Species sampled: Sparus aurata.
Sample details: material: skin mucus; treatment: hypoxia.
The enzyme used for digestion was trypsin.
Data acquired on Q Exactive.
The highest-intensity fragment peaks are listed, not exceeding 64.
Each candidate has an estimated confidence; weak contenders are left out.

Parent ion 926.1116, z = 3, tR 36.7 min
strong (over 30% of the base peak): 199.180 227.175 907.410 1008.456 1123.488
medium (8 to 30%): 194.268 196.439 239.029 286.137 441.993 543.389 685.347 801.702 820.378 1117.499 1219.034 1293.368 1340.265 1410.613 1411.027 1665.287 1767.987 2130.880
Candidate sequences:
1) IIIGDAAEKPGSSQSGAADTSGGGSAADASK (confidence 60%)
Neutral mass: 2775.313 Da
Fragment matches:
227.175 b2+
199.180 a2+
1008.456 y12+
1123.488 y13+
907.410 y11+
1219.034 y28++
820.378 y10+
286.137 int(IGD)